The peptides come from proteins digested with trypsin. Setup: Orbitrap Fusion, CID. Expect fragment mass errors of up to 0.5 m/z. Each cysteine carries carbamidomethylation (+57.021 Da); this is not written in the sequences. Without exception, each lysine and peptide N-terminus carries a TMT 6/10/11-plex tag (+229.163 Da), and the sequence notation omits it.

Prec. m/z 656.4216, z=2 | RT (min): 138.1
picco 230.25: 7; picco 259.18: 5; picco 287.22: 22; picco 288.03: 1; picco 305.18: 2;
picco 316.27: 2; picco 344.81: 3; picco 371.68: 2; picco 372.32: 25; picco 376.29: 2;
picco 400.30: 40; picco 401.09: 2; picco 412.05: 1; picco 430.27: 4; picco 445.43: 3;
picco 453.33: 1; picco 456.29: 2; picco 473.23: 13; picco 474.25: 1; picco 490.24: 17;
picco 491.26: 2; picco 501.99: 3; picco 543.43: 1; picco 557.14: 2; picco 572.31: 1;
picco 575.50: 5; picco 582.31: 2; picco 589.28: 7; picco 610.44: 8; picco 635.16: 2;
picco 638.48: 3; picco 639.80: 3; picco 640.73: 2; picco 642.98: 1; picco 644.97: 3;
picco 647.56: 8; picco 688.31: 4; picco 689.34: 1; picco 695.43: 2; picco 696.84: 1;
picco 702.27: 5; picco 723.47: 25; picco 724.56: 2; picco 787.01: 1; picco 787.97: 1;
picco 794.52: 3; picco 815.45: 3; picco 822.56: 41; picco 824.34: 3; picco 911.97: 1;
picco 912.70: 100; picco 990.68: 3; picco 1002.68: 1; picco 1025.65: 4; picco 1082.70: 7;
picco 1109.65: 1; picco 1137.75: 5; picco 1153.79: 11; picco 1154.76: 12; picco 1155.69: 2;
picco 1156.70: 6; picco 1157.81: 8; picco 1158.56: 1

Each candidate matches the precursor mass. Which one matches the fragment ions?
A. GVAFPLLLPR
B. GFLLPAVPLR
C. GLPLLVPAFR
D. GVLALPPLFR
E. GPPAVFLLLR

C: GLPLLVPAFR. b and y ions matched to peaks: 3 for A, 4 for B, 14 for C, 5 for D and 6 for E.

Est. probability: 99%
Fragment assignments:
* 259.18 = a1
* 287.22 = b1
* 372.32 = a2
* 400.30 = b2
* 473.23 = y4-NH3
* 474.25 = y4-NH3 13C
* 490.24 = y4
* 491.26 = y4 13C
* 589.28 = y5
* 610.44 = b4
* 647.56 = precursor-H2O++
* 695.43 = a5
* 723.47 = b5
* 724.56 = b5 13C
* 794.52 = a6
* 815.45 = y7
* 822.56 = b6
* 912.70 = y8
* 990.68 = b8
* 1025.65 = y9
* 1137.75 = b9